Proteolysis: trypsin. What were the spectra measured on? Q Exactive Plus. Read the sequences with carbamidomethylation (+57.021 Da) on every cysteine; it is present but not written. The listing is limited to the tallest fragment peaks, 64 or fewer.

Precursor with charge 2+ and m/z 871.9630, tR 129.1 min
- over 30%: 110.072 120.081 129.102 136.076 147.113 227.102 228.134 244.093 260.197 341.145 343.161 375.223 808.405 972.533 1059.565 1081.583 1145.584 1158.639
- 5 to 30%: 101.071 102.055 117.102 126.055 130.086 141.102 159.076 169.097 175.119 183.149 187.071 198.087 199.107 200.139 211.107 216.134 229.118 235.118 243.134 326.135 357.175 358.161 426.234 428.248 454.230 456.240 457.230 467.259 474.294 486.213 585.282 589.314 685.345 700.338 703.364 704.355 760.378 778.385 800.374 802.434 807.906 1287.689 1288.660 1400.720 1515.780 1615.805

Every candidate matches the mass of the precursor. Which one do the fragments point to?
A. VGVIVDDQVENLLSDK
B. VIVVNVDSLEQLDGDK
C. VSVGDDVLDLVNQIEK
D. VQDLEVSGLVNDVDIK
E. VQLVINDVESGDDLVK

VQDLEVSGLVNDVDIK, labeled D. Matched b and y ions by option: 1 for A, 1 for B, 2 for C, 16 for D and 5 for E.

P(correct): 99%
What each peak is: 147.11 [y1]; 260.20 [y2]; 375.22 [y3]; 474.29 [y4]; 589.31 [y5]; 703.36 [y6]; 802.43 [y7]; 972.53 [y9]; 1059.57 [y10]; 1158.64 [y11]; 1287.69 [y12]; 1515.78 [y14]; 228.13 [b2]; 343.16 [b3]; 456.24 [b4]; 585.28 [b5]; 129.10 [y1-H2O]; 130.09 [y1-NH3]; 685.35 [y6-H2O]; 211.11 [b2-NH3]; 326.14 [b3-NH3]; 200.14 [a2]; 428.25 [a4]; 229.12 [internal-DL]; 243.13 [internal-LE]; 244.09 [internal-QD]; 357.18 [internal-QDL]; 358.16 [internal-DLE]; 457.23 [internal-DLEV]; 101.07 [Imm-Q]; 102.06 [Imm-E]